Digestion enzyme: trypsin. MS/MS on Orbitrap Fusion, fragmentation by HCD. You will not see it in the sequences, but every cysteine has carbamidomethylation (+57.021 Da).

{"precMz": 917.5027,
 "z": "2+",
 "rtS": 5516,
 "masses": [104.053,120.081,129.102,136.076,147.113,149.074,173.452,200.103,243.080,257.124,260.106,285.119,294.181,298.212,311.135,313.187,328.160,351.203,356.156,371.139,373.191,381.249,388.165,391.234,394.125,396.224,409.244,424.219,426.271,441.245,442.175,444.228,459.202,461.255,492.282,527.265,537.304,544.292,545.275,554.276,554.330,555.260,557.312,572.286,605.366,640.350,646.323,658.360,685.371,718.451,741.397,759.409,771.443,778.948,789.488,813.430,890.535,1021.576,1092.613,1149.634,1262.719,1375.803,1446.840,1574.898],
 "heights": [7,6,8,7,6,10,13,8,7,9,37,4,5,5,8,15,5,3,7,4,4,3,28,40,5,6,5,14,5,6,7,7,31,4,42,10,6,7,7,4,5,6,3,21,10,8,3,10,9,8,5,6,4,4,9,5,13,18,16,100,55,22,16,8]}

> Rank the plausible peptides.
MQQALLGAMTALITPFK (near certain, 99%)

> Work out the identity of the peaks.
104.053	M immonium
120.081	F immonium
129.102	y1-H2O
147.113	y1
200.103	int. QA
243.080	b2-NH3
257.124	int. QQ
260.106	b2
294.181	y2
298.212	int. ALL
313.187	int. QAL
328.160	int. QQA
371.139	b3-NH3
373.191	int. LGAM
388.165	b3
391.234	y3
426.271	int. QALL
441.245	int. QQAL
442.175	b4-NH3
459.202	b4
492.282	y4
544.292	a5
554.276	b5-H2O
555.260	b5-NH3
572.286	b5
605.366	y5
685.371	b6
718.451	y6
778.948	y15-H2O(2+)
789.488	y7
813.430	b8
890.535	y8
1021.576	y9
1092.613	y10
1149.634	y11
1262.719	y12
1375.803	y13
1446.840	y14
1574.898	y15

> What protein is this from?
4-hydroxy-tetrahydrodipicolinate synthase (dapA, A0AA86DZF3, Sulfurospirillum multivorans), residues 1 to 17.

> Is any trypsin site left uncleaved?
The peptide contains none.

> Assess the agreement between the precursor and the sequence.
Referenced to the computed m/z of 917.5019, the error is +0.9 ppm.

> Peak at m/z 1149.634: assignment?
m/z 1149.634 is identified as y11, representing the last 11 residues (GAMTALITPFK), charge 1+.